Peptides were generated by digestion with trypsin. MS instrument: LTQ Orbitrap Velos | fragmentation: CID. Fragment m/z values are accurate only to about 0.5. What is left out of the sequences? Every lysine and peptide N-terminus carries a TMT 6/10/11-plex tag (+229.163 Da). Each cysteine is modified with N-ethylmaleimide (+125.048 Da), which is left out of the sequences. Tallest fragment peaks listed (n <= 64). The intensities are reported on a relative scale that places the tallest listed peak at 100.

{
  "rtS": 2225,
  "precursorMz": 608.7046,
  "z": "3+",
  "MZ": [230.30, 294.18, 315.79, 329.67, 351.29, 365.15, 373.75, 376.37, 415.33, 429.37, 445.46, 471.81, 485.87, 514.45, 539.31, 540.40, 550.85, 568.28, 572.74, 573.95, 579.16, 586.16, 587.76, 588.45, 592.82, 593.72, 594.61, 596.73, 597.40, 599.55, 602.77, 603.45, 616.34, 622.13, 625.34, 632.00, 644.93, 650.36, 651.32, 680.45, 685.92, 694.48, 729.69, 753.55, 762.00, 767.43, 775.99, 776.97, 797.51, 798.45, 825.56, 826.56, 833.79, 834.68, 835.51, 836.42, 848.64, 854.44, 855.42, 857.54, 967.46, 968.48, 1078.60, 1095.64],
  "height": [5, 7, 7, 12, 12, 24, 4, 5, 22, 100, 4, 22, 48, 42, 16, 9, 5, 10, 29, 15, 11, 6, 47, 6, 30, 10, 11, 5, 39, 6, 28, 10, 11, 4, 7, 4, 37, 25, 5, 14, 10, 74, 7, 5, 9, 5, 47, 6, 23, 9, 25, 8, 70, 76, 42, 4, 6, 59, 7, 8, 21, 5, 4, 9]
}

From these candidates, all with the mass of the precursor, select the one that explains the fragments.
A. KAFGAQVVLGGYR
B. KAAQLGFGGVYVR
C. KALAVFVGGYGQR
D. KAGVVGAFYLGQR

B fits best.

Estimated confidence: 99%
Fragment annotation: 294.18 b1(2+); 329.67 b2(2+); 365.15 b3(2+); 429.37 b4(2+); 485.87 b5(2+); 514.45 b6(2+); 579.16 b7-H2O(2+); 587.76 b7(2+); 602.77 precursor-H2O(3+); 616.34 b8(2+); 644.93 b9(2+); 650.36 y6; 651.32 y6 isotope; 694.48 b10(2+); 729.69 b3; 775.99 b11(2+); 797.51 y7; 798.45 y7 isotope; 825.56 b12(2+); 854.44 y8; 855.42 y8 isotope; 857.54 b4; 967.46 y9; 968.48 y9 isotope; 1078.60 y10-NH3; 1095.64 y10